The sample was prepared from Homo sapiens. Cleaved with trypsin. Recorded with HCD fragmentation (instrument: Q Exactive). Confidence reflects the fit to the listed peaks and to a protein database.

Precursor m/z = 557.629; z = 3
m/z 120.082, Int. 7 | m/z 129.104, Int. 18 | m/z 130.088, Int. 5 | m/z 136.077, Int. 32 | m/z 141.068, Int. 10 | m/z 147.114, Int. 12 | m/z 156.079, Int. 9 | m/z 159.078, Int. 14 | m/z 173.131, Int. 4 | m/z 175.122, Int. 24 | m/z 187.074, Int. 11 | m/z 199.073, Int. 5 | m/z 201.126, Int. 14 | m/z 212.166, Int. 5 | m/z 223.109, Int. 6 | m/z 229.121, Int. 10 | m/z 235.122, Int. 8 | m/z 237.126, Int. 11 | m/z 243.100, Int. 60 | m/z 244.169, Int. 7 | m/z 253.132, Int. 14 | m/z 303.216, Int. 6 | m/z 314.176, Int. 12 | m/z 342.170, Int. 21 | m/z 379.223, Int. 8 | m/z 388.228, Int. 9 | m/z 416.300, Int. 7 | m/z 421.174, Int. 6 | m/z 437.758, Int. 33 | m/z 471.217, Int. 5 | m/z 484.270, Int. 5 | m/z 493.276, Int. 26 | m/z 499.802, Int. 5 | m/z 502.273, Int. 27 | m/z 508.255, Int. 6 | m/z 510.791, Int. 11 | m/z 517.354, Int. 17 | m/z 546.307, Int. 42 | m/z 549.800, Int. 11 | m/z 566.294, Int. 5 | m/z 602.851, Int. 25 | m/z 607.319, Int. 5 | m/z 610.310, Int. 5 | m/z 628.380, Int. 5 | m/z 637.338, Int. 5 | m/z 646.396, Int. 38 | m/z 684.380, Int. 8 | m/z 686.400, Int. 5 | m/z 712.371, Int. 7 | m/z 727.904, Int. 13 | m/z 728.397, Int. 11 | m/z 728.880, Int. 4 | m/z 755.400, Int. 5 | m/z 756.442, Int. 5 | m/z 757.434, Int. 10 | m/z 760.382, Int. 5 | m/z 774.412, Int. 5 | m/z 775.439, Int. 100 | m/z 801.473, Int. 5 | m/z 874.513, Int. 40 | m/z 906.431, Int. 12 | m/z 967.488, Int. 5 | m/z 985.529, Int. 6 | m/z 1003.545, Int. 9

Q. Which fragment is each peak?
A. Imm-Y = 136.077, y1+ = 175.122, b2-H2O+ = 199.073, y8-NH3++ = 502.273, y8++ = 510.791, y9++ = 546.307, y10++ = 602.851, y11++ = 684.380, y12++ = 727.904, y8-NH3+ = 1003.545

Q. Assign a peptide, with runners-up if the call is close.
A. ESSYIATQYSLRPR (secure, 99%)